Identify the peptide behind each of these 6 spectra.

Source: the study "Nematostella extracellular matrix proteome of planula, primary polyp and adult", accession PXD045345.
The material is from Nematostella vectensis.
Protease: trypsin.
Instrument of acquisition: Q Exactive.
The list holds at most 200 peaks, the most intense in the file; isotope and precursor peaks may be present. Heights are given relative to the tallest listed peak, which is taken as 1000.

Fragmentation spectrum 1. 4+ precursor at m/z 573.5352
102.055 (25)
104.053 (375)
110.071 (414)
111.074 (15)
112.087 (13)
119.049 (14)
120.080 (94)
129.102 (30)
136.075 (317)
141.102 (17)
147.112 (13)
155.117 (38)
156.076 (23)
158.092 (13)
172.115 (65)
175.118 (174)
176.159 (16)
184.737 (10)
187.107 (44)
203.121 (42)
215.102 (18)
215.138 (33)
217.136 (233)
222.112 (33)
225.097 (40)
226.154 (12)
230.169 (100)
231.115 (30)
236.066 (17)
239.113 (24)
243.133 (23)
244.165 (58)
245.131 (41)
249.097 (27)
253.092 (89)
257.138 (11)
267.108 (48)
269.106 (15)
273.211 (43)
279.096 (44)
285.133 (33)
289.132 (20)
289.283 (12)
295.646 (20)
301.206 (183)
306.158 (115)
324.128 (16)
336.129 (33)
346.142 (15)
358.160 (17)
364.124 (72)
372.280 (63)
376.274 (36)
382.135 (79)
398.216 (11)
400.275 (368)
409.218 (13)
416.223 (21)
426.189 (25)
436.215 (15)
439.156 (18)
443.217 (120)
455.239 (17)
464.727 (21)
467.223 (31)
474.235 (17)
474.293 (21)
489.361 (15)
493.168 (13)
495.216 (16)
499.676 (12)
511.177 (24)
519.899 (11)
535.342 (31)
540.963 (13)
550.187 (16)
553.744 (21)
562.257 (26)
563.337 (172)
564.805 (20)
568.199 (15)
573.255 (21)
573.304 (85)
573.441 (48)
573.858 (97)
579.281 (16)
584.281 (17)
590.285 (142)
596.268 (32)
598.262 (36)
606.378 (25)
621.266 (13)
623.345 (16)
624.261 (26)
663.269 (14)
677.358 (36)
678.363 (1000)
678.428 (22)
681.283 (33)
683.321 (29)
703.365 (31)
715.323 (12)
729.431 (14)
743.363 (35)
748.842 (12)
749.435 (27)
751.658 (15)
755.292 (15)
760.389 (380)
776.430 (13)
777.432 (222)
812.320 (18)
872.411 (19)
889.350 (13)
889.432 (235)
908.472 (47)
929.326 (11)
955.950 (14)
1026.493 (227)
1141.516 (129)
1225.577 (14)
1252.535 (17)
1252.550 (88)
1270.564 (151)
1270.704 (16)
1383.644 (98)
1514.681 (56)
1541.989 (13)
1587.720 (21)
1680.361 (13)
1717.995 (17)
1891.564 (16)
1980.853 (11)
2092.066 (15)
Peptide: (+229.16)-AVYDVMIEDHEGIFHMR (high)
Theoretical neutral mass: 2290.1077 Da; Backbone bonds with an ion: 16 of 16; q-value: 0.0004; Protein match: ubiquitinyl hydrolase 1 (NEMVEDRAFT_v1g42384, A7SBT0); Species: Nematostella vectensis
Marked peaks: 175.118 is y1+, 306.158 is y2+, 443.217 is y3+, 222.112 is y3++, 590.285 is y4+, 295.646 is y4++, 703.365 is y5+, 760.389 is y6+, 889.432 is y7+, 1026.493 is y8+, 1141.516 is y9+, 1270.564 is y10+, 1383.644 is y11+, 1514.681 is y12+, 301.206 is b1+, 400.275 is b2+, 563.337 is b3+, 678.363 is b4+, 777.432 is b5+, 908.472 is b6+, 158.092 is y1-NH3+, 289.132 is y2-NH3+, 426.189 is y3-NH3+, 743.363 is y6-NH3+, 872.411 is y7-NH3+, 436.215 is y7-H2O++, 562.257 is y9-H2O++, 1252.550 is y10-H2O+, 683.321 is y11-H2O++, 748.842 is y12-H2O++, 273.211 is a1+, 372.280 is a2+, 535.342 is a3+, 749.435 is a5+, 187.107 is int. DV-CO, 203.121 is int. VM-CO, 215.102 is int. DV, 215.138 is int. IE-CO, 217.136 is int. MI-CO, 225.097 is int. DH-CO, 231.115 is int. VM, 239.113 is int. HE-CO, 243.133 is int. IE, 245.131 is int. MI, 249.097 is int. HE-H2O, 253.092 is int. DH, 257.138 is int. FH-CO, 267.108 is int. HE, 269.106 is int. HM, 279.096 is int. YD, 285.133 is int. FH, 324.128 is int. HEG, 346.142 is int. DVM, 358.160 is int. IED, 364.124 is int. EDH-H2O, 382.135 is int. EDH, 398.216 is int. IFH, 439.156 is int. DHEG, 455.239 is int. GIFH, 495.216 is int. IEDH, 511.177 is int. EDHE, 102.055 is imm. E, 104.053 is imm. M, 110.071 is imm. H, 112.087 is imm. R-NH3, 120.080 is imm. F, 136.075 is imm. Y, 230.169 is whole tag, 111.074 is imm. H isotope

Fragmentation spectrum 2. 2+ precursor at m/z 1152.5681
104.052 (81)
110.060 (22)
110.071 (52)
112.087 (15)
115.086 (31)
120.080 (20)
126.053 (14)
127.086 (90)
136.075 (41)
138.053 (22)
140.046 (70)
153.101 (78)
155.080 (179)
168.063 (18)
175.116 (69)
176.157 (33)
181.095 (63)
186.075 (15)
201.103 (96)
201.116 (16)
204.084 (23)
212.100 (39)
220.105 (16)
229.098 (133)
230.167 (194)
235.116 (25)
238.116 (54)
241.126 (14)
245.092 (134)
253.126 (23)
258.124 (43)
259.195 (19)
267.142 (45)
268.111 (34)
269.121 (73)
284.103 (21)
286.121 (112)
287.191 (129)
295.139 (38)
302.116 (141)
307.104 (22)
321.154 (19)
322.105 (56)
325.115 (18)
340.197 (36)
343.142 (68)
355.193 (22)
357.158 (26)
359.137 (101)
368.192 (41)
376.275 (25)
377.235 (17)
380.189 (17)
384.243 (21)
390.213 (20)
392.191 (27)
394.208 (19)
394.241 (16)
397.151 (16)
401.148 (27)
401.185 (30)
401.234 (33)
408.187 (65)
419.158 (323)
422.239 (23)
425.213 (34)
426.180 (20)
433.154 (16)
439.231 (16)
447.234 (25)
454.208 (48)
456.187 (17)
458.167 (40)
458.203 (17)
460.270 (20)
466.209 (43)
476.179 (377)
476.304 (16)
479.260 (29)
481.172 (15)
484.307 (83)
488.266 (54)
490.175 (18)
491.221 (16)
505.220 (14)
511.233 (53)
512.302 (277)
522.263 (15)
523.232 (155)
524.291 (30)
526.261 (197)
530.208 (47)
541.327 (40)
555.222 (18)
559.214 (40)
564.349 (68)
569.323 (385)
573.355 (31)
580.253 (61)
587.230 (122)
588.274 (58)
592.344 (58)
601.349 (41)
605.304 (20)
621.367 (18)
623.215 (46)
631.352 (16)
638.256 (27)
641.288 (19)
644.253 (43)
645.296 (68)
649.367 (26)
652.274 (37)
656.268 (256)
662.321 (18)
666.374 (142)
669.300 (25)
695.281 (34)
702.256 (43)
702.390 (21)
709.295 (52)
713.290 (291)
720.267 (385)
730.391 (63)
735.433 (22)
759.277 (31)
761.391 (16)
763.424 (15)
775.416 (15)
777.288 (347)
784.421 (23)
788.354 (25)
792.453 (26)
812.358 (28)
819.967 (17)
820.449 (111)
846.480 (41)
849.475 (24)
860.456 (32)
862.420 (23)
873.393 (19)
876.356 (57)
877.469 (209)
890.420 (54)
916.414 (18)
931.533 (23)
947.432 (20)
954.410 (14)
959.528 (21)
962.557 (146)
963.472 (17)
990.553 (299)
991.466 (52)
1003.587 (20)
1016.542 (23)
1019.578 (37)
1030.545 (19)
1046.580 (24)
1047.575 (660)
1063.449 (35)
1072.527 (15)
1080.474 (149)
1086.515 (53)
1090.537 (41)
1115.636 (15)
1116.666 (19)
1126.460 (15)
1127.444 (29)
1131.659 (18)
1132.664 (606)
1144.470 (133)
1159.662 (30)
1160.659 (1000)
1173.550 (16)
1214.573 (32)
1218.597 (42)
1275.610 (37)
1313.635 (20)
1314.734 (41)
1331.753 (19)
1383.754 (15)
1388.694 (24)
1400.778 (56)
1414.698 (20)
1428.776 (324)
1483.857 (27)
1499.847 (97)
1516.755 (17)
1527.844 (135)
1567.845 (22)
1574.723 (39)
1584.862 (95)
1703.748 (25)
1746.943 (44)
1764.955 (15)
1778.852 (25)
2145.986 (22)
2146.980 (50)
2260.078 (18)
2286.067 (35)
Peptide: (+229.16)-GNSLEC(+57.02)TVQGLQFDSTYR (fairly high)
Theoretical neutral mass: 2303.1055 Da; Backbone bonds with an ion: 16 of 17; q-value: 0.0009
Marked peaks: 175.116 is y1+, 439.231 is y3+, 526.261 is y4+, 641.288 is y5+, 788.354 is y6+, 916.414 is y7+, 1086.515 is y9+, 1214.573 is y10+, 1313.635 is y11+, 1414.698 is y12+, 1574.723 is y13+, 1703.748 is y14+, 287.191 is b1+, 401.234 is b2+, 488.266 is b3+, 601.349 is b4+, 730.391 is b5+, 890.420 is b6+, 991.466 is b7+, 1090.537 is b8+, 1218.597 is b9+, 1275.610 is b10+, 1388.694 is b11+, 1516.755 is b12+, 1778.852 is b14+, 321.154 is y2-NH3+, 873.393 is b6-NH3+, 1072.527 is b8-H2O+, 259.195 is a1+, 460.270 is a3+, 573.355 is a4+, 963.472 is a7+, 112.087 is imm. R-NH3, 120.080 is imm. F, 136.075 is imm. Y, 230.167 is whole tag

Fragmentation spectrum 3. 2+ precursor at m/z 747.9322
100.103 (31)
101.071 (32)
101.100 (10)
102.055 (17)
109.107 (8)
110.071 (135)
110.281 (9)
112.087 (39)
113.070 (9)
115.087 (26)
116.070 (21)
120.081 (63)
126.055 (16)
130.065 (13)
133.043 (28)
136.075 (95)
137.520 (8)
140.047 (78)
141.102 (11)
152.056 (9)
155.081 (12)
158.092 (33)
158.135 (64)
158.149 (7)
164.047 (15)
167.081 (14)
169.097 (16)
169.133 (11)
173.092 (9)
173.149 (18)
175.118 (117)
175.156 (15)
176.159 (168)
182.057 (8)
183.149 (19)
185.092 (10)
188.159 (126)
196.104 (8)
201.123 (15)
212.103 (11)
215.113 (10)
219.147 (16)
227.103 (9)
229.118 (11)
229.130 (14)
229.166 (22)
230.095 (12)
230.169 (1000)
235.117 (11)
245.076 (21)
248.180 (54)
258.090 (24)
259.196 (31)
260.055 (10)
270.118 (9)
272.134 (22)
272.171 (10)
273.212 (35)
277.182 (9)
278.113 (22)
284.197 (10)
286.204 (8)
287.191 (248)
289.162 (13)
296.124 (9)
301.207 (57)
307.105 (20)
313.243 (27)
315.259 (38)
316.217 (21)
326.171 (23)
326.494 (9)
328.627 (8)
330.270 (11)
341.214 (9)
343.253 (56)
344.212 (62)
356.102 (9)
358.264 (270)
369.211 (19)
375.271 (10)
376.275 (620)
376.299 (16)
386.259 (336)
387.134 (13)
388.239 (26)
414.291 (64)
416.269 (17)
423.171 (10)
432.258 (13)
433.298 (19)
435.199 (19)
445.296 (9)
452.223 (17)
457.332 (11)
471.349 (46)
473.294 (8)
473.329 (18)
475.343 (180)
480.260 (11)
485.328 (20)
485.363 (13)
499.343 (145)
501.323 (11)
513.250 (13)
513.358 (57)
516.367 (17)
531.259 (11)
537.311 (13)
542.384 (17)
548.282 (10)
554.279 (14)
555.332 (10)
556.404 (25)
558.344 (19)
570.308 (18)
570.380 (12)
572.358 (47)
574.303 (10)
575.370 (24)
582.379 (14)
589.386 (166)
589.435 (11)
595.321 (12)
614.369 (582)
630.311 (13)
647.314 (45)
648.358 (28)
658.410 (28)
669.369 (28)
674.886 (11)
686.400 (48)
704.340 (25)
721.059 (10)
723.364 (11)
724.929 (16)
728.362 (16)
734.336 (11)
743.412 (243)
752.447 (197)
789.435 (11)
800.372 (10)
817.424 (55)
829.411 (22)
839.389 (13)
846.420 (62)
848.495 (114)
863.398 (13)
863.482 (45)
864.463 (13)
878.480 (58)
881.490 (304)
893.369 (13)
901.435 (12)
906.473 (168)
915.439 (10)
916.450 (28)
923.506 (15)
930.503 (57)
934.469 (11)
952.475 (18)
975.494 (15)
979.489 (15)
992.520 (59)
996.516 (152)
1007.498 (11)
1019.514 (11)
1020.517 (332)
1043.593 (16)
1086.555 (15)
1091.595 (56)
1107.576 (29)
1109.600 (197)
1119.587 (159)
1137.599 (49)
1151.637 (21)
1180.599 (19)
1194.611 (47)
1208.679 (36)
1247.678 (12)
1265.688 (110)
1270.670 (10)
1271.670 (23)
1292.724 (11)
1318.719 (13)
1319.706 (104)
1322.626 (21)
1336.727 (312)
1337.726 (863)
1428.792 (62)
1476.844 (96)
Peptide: (+229.16)-GVLDEYNVK(+229.16) (high)
Theoretical neutral mass: 1493.8495 Da; Backbone bonds with an ion: 8 of 8; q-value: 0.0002
Marked peaks: 376.275 is y1+, 475.343 is y2+, 589.386 is y3+, 752.447 is y4+, 881.490 is y5+, 996.516 is y6+, 1109.600 is y7+, 1208.679 is y8+, 287.191 is b1+, 386.259 is b2+, 499.343 is b3+, 614.369 is b4+, 743.412 is b5+, 906.473 is b6+, 1020.517 is b7+, 1119.587 is b8+, 457.332 is y2-H2O+, 572.358 is y3-NH3+, 863.482 is y5-H2O+, 864.463 is y5-NH3+, 979.489 is y6-NH3+, 1091.595 is y7-H2O+, 259.196 is a1+, 358.264 is a2+, 471.349 is a3+, 878.480 is a6+, 992.520 is a7+, 201.123 is int. LD-CO, 229.118 is int. LD, 245.076 is int. DE, 278.113 is int. YN, 102.055 is imm. E, 136.075 is imm. Y, 230.169 is whole tag

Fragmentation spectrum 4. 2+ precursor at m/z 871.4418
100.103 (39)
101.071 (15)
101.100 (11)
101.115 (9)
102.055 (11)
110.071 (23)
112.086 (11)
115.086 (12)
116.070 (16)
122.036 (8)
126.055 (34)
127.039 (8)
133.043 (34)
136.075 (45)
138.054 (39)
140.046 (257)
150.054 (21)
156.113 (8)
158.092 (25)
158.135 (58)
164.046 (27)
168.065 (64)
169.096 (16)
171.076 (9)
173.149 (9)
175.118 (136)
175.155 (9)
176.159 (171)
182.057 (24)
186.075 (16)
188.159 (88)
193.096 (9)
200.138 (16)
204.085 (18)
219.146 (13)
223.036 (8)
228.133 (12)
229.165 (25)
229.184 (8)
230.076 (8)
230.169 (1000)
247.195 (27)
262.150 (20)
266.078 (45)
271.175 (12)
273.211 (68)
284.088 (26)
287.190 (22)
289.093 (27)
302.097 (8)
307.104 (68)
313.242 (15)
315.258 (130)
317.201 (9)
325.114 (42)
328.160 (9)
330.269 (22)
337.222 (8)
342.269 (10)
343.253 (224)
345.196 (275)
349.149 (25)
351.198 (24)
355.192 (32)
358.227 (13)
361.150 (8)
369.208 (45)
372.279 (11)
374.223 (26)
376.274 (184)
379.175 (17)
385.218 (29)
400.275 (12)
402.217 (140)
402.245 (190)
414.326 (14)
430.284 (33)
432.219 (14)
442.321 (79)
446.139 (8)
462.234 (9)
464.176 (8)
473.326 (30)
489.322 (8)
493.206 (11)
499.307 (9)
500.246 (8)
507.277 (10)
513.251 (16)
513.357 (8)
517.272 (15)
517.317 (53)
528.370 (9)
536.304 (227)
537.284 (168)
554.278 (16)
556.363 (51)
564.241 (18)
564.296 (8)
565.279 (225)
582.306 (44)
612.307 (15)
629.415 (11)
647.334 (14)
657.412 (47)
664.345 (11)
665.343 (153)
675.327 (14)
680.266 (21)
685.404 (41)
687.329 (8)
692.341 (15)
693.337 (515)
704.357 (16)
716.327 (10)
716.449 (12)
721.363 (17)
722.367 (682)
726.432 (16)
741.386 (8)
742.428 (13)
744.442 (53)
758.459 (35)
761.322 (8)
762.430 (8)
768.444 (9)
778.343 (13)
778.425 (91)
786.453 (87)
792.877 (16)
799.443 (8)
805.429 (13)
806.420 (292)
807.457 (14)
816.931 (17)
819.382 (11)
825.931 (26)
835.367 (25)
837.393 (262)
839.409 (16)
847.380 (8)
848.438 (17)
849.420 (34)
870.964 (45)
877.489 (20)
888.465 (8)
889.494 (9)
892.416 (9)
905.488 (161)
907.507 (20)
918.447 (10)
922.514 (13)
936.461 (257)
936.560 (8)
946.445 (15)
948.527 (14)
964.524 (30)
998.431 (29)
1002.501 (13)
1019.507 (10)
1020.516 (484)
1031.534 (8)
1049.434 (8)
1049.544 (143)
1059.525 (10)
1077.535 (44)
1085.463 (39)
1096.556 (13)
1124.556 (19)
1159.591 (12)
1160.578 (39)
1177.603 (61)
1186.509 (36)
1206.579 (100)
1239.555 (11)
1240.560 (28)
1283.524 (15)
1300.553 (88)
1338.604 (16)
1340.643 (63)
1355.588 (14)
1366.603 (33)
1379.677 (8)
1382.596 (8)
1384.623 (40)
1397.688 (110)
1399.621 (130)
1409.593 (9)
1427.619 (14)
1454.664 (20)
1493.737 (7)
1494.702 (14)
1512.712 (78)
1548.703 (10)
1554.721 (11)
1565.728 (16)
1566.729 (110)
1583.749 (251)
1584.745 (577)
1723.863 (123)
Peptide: (+229.16)-IVNTSYGC(+57.02)TDNIR (fairly high)
Theoretical neutral mass: 1740.8668 Da; Backbone bonds with an ion: 12 of 12; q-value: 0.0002; Protein match: Endonuclease/exonuclease/phosphatase domain-containing protein (NEMVEDRAFT_v1g36978, A7RYJ6); Species: Nematostella vectensis
Marked peaks: 175.118 is y1+, 402.245 is y3+, 517.272 is y4+, 778.343 is y6+, 835.367 is y7+, 998.431 is y8+, 1085.463 is y9+, 1186.509 is y10+, 1300.553 is y11+, 1399.621 is y12+, 343.253 is b1+, 442.321 is b2+, 556.363 is b3+, 657.412 is b4+, 744.442 is b5+, 907.507 is b6+, 964.524 is b7+, 1124.556 is b8+, 1454.664 is b11+, 158.092 is y1-NH3+, 271.175 is y2-NH3+, 385.218 is y3-NH3+, 500.246 is y4-NH3+, 761.322 is y6-NH3+, 1283.524 is y11-NH3+, 1382.596 is y12-NH3+, 726.432 is b5-H2O+, 889.494 is b6-H2O+, 315.258 is a1+, 414.326 is a2+, 528.370 is a3+, 629.415 is a4+, 716.449 is a5+, 1096.556 is a8+, 112.086 is imm. R-NH3, 133.043 is imm. C(cam), 136.075 is imm. Y, 230.169 is whole tag

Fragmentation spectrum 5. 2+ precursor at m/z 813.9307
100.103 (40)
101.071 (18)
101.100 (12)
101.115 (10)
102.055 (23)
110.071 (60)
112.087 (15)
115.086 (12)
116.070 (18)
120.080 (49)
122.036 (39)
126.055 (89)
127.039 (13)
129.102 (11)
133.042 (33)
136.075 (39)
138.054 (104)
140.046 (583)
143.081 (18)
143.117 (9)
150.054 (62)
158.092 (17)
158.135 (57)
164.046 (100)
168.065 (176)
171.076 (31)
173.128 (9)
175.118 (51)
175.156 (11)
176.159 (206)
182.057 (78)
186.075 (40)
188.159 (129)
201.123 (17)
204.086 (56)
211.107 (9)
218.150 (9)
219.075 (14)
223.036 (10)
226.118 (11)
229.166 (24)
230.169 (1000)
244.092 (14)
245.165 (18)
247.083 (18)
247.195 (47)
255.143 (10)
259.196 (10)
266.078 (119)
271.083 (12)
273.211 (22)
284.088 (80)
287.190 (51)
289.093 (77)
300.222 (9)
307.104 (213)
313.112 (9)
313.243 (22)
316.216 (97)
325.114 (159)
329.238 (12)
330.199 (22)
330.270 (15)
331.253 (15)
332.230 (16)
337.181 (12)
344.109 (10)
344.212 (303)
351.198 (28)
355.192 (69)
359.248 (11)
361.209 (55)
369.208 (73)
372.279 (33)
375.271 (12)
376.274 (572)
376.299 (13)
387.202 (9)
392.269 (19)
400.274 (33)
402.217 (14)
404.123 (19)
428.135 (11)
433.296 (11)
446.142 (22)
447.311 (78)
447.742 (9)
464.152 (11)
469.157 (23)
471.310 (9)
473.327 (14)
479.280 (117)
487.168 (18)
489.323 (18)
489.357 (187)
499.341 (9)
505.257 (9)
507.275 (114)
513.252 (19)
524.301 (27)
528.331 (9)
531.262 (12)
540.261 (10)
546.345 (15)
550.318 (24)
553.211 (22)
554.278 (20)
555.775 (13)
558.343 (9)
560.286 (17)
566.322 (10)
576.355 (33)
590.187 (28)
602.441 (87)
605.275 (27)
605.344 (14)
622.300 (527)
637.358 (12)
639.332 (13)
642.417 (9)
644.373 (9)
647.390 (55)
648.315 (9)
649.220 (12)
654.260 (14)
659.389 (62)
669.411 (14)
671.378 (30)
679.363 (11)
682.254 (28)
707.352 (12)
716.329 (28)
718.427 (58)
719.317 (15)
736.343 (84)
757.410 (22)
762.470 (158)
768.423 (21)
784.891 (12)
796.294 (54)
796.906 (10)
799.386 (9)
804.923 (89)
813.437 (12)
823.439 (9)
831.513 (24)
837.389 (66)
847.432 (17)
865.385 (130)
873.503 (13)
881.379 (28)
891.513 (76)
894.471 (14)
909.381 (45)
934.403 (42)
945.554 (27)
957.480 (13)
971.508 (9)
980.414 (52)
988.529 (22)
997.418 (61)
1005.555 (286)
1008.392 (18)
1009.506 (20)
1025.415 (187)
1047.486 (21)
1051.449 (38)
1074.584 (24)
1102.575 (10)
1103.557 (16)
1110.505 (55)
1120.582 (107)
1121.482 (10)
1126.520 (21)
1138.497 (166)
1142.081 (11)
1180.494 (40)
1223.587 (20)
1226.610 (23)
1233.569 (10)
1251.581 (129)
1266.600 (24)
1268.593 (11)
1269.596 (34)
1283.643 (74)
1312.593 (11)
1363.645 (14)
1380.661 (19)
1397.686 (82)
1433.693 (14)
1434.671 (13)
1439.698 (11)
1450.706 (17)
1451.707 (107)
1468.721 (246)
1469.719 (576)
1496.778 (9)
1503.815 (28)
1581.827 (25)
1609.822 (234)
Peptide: (+229.16)-NYDNEC(+57.02)LLK(+229.16) (high)
Theoretical neutral mass: 1625.8489 Da; Backbone bonds with an ion: 8 of 8; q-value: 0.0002
Marked peaks: 376.274 is y1+, 489.357 is y2+, 602.441 is y3+, 762.470 is y4+, 891.513 is y5+, 1005.555 is y6+, 1120.582 is y7+, 1283.643 is y8+, 344.212 is b1+, 507.275 is b2+, 622.300 is b3+, 736.343 is b4+, 865.385 is b5+, 1025.415 is b6+, 1138.497 is b7+, 1251.581 is b8+, 359.248 is y1-NH3+, 873.503 is y5-H2O+, 988.529 is y6-NH3+, 1102.575 is y7-H2O+, 1103.557 is y7-NH3+, 605.275 is b3-NH3+, 719.317 is b4-NH3+, 1008.392 is b6-NH3+, 1121.482 is b7-NH3+, 1233.569 is b8-H2O+, 316.216 is a1+, 479.280 is a2+, 837.389 is a5+, 997.418 is a6+, 1110.505 is a7+, 1223.587 is a8+, 804.923 is precursor-H2O++, 387.202 is int. C(+57.02)LL, 404.123 is int. NEC(+57.02), 102.055 is imm. E, 133.042 is imm. C(cam), 136.075 is imm. Y, 230.169 is whole tag

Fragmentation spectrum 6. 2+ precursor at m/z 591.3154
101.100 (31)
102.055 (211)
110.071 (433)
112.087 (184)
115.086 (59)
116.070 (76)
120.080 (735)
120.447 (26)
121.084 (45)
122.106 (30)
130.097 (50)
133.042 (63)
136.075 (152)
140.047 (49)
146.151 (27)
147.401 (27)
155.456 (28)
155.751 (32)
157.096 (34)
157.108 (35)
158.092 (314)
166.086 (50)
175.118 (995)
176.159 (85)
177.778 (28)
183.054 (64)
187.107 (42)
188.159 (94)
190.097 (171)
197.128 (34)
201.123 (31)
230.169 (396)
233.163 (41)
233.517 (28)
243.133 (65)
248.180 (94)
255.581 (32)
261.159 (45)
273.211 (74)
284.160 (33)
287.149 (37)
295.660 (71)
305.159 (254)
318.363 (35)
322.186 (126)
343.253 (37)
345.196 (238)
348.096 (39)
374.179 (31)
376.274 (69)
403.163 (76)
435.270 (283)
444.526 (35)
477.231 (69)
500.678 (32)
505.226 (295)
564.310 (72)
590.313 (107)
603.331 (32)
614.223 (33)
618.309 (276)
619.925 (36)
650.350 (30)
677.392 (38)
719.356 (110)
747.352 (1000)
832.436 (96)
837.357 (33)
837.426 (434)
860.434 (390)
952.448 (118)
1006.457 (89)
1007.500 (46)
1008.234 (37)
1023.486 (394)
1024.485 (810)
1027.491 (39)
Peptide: (+229.16)-DC(+57.02)LEIFR (high)
Theoretical neutral mass: 1180.6113 Da; Backbone bonds with an ion: 6 of 6; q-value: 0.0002; Protein match: Glycerate kinase (NEMVEDRAFT_v1g188893, A7SEK0); Species: Nematostella vectensis
Marked peaks: 175.118 is y1+, 322.186 is y2+, 435.270 is y3+, 564.310 is y4+, 677.392 is y5+, 837.426 is y6+, 345.196 is b1+, 505.226 is b2+, 618.309 is b3+, 747.352 is b4+, 860.434 is b5+, 1007.500 is b6+, 157.108 is y1-H2O+, 158.092 is y1-NH3+, 305.159 is y2-NH3+, 477.231 is a2+, 719.356 is a4+, 832.436 is a5+, 233.163 is int. IF-CO, 243.133 is int. LE, 261.159 is int. IF, 403.163 is int. C(+57.02)LE, 102.055 is imm. E, 112.087 is imm. R-NH3, 120.080 is imm. F, 133.042 is imm. C(cam), 230.169 is whole tag, 121.084 is imm. F isotope